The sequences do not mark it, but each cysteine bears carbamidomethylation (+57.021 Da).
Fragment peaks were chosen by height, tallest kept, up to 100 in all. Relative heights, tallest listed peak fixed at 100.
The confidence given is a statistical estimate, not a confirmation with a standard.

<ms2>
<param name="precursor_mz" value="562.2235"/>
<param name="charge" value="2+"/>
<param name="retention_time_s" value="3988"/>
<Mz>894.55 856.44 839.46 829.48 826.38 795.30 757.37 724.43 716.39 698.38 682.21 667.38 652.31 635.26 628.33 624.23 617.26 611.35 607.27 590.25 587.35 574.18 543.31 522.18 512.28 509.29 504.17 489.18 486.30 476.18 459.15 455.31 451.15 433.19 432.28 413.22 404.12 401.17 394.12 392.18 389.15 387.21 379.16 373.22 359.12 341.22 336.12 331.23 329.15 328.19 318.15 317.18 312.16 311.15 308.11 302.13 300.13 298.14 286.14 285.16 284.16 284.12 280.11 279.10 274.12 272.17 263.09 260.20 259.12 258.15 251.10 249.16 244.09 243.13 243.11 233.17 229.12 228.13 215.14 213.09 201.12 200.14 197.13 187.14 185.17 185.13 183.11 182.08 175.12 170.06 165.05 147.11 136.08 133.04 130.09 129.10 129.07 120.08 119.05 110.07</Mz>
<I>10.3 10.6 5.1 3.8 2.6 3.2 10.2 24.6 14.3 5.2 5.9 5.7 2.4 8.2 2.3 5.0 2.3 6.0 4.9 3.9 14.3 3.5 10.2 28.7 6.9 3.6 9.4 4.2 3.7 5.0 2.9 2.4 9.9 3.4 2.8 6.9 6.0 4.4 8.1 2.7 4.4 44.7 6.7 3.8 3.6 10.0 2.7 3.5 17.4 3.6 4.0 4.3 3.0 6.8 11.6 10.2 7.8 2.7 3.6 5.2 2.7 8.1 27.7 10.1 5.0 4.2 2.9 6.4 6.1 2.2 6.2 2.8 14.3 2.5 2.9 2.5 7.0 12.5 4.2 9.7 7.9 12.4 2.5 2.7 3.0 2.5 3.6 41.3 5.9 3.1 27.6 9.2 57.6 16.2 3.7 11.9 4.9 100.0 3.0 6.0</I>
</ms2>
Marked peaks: {"182.08": "y1", "329.15": "y2", "489.18": "y3", "129.07": "b2", "244.09": "b3", "522.18": "b5", "635.26": "b6", "795.30": "b7", "389.15": "b4-H2O", "504.17": "b5-H2O", "617.26": "b6-H2O", "607.27": "a6", "336.12": "internal-GDY", "392.18": "internal-YDI", "394.12": "internal-DYD", "451.15": "internal-GDYD", "120.08": "imm. F", "133.04": "imm. C(cam)", "136.08": "imm. Y"}
Best hit: AGDYDICFY
How sure: 0.99
PTMs: only the fixed ones; Calculated mass: 1122.4328 Da; Precursor error: -0.3 ppm; Intensity explained: 38%; Specificity: one end was not made by the enzyme; Residues whose order the peaks leave open: A1-G2, Y4-D5

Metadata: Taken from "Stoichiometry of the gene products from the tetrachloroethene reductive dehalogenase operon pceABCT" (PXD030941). The proteins were cleaved with trypsin. Acquired on Orbitrap Exploris 480.